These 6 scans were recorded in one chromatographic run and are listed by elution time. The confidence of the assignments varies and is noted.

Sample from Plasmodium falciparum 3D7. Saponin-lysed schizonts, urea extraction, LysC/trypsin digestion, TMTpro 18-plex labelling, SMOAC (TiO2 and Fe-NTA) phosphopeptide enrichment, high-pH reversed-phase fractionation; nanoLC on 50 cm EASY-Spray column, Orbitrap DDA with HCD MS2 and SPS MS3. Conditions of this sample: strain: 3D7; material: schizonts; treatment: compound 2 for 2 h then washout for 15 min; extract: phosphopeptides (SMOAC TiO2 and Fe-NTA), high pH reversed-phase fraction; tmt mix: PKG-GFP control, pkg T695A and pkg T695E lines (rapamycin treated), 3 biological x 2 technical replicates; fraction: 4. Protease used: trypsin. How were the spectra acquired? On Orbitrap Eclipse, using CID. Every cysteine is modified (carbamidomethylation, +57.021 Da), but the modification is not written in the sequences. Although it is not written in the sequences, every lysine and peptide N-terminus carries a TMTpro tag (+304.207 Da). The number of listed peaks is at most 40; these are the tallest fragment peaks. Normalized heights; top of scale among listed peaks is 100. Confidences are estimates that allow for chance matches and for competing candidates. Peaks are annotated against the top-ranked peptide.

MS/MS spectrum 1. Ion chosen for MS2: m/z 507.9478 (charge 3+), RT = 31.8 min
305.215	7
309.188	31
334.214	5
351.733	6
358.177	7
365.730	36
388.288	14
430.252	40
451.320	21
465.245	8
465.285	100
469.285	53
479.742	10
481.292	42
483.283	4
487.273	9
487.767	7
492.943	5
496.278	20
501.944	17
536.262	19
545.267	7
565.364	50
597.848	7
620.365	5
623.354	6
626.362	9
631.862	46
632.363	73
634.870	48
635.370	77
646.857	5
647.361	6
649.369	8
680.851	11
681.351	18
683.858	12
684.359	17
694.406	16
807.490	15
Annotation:
451.32	y1 +K
565.36	y2 +N
694.41	y3 +E
807.49	y4 +L
358.18	b3^2+ +RSS(ph)
536.26	b6^2+ +LEN
309.19	b3-98^2+
365.73	b4-98^2+
430.25	b5-98^2+
487.27	b6-98^2+
501.94	p-18^3+
305.22	tag ion
Rank 1: RSS(ph)LENK - moderate; RS(ph)SLENK - very weak
Taxon: Plasmodium falciparum

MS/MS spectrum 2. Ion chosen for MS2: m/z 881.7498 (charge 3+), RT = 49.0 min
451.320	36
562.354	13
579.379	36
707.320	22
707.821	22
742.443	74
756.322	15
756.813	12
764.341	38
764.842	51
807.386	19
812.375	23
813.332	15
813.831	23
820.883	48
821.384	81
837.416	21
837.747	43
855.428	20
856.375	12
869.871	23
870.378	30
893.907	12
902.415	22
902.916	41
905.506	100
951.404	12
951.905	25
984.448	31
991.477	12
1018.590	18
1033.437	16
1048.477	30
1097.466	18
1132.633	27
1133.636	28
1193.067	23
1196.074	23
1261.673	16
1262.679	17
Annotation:
451.32	y1 +K
579.38	y2 +Q
742.44	y3 +Y
905.51	y4 +Y
1018.59	y5 +I
1132.63	y6 +N
1261.67	y7 +E
1048.48	y14^2+
991.48	b6
813.33	b11^2+
869.87	b12^2+ +I
951.40	b13^2+ +Y
562.35	y2-17
707.32	b10-98^2+
764.34	b11-98^2+
820.88	b12-98^2+
902.42	b13-98^2+
707.82	b10-98^2+ M+1
764.84	b11-98^2+ M+1
813.83	b11^2+ M+1
821.38	b12-98^2+ M+1
870.38	b12^2+ M+1
902.92	b13-98^2+ M+1
951.91	b13^2+ M+1
1133.64	y6 M+1
1262.68	y7 M+1
Rank 1: NESNQNSS(ph)HENIYYQK - weak; NESNQNS(ph)SHENIYYQK - very weak; NES(ph)NQNSSHENIYYQK - very weak
Taxon: Plasmodium falciparum

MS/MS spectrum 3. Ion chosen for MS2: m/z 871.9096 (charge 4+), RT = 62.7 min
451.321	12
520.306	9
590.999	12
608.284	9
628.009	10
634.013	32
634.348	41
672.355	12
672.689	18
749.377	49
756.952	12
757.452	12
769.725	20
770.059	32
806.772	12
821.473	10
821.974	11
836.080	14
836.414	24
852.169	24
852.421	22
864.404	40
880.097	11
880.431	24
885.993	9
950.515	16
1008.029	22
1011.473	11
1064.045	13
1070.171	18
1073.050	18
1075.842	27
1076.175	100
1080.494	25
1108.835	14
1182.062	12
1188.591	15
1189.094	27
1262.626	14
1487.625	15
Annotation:
451.32	y1 +K
756.95	y7^2+
821.47	y8^2+ +E
885.99	y9^2+ +E
591.00	y9^3+
950.52	y10^2+ +E
634.01	y10^3+
1008.03	y11^2+ +D
672.36	y11^3+
769.73	y13^3+ +YE
520.31	b2 +SQ
634.35	b3 +N
749.38	b4 +D
864.40	b5 +D
1011.47	b6 +F
1064.05	y12-17^2+
1188.59	y14-98^2+
1080.49	b7-98
1487.63	b10-98
836.41	a5
672.69	y11^3+ M+1
757.45	y7^2+ M+1
770.06	y13^3+ M+1
821.97	y8^2+ M+1
1189.09	y14-98^2+ M+1
Rank 1: SQNDDFS(ph)YEDEEEMNRNNKK - very strong
Mods: phosphorylation on S7; Calculated monoisotopic mass: 3483.6071 Da; Taxon: Plasmodium falciparum

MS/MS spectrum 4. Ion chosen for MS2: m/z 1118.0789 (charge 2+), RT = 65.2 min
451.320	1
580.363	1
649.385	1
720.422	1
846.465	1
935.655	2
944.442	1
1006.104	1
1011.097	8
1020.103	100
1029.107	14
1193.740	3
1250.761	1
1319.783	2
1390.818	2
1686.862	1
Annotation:
451.32	y1 +K
580.36	y2 +E
935.66	b3 +VVK
1193.74	b5 +EE
1250.76	b6 +G
649.39	y3-98
720.42	y4-98
944.44	y6-98
1319.78	b7-98
1390.82	b8-98
1686.86	b10-98
Rank 1: VVKEEGS(ph)AS(ph)EK - strong
Mods: phosphorylation on S7 and phosphorylation on S9; Calculated monoisotopic mass: 2234.1418 Da; Taxon: Plasmodium falciparum

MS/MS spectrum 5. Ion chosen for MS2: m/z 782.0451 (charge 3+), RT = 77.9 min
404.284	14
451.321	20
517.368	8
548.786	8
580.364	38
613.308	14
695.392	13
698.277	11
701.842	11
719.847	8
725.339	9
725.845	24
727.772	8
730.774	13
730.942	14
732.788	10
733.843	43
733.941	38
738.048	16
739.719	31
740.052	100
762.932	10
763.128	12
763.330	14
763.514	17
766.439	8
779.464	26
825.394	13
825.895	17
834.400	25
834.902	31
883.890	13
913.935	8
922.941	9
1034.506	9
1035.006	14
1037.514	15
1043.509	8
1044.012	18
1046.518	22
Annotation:
451.32	y1 +K
580.36	y2 +E
695.39	y3 +D
404.28	b1 +V
517.37	b2 +L
779.46	b4 +FD
Rank 1: VLFDS(ph)SSEREDDEK - weak; VLFDSS(ph)SEREDDEK - very weak; VLFDSSS(ph)EREDDEK - very weak
Taxon: Plasmodium falciparum

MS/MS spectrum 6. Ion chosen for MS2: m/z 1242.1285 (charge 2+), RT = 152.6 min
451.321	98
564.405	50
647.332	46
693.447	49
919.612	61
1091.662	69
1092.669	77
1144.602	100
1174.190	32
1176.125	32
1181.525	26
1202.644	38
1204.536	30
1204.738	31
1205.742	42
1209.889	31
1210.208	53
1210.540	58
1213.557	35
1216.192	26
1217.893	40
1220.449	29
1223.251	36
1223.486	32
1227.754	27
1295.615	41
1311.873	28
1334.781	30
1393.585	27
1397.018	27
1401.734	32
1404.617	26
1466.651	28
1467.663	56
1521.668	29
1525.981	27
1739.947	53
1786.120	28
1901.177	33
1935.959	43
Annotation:
451.32	y1 +K
564.41	y2 +I
693.45	y3 +E
919.61	y5 +IL
1091.66	y7 +GD
1204.74	y8 +I
647.33	b4-98
1181.53	b8-98
1466.65	b11-98
1092.67	y7 M+1
1205.74	y8 M+1
Rank 1: TGS(ph)DEEFEIGDILEIK - moderate; T(ph)GSDEEFEIGDILEIK - very weak
Taxon: Plasmodium falciparum